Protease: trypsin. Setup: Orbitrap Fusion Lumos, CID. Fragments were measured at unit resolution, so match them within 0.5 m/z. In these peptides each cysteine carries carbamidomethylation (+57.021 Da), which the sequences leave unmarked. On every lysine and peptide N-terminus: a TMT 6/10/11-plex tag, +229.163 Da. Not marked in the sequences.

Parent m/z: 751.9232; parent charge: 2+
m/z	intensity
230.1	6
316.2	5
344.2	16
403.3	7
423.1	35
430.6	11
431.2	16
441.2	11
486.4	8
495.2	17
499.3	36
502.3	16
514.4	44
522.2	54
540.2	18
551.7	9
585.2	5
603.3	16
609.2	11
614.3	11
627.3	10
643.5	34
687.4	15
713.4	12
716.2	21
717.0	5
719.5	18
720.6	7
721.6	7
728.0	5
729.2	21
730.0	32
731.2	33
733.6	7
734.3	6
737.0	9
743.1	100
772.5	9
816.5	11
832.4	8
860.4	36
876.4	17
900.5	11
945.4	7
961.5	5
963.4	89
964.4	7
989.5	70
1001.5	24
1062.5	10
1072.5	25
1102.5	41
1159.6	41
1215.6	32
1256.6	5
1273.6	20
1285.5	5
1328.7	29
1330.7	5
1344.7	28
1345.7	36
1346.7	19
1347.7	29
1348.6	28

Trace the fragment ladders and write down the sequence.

The precursor's neutral mass is 1501.832 Da, given m/z 751.9232 and charge 2+.

Take water plus a proton (19.018) as the start and read the y series from the C-terminus:
y ion 514.4: +495.4 = an unresolved gap
y ion 643.5: +129.1 = E
y ion 772.5: +129.0 = E
y ion 900.5: +128.0 = Q
y ion 1001.5: +101.0 = T
y ion 1072.5: +71.0 = A
y ion 1159.6: +87.1 = S
Mass difference, last y ion to MH+: 343.2 = N with the terminal +229.16

The b ions, taken from the N-terminus, build up from a proton (1.007):
b1 344.2: +343.2 = N with the terminal +229.16
b2 431.2: +87.0 = S
b3 502.3: +71.1 = A
b4 603.3: +101.0 = T
b5 731.2: +127.9 = Q
b6 860.4: +129.2 = E
b7 989.5: +129.1 = E
b8 1102.5: +113.0 = L/I
b9 1215.6: +113.1 = L/I
b10 1328.7: +113.1 = L/I
From the last b ion to the whole peptide (MH+, less water): 156.1 = R

The matching peptide is NSATQEELLLR; 1501.830 Da is its calculated mass. The mass differences alone cannot distinguish L from I.

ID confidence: very strong, 99%
Assigned peaks:
  743.1 precursor-H2O 2+
  989.5 b7
  514.4 y4
  1159.6 y10
  1102.5 b8
  860.4 b6
  643.5 y5
  731.2 b5
  1215.6 b9
  1328.7 b10
  1072.5 y9
  1001.5 y8
  603.3 b4
  502.3 b3
  344.2 b1
  431.2 b2
  900.5 y7
  772.5 y6
  832.4 a6
  403.3 a2
  961.5 a7
  316.2 a1
  585.2 b4-H2O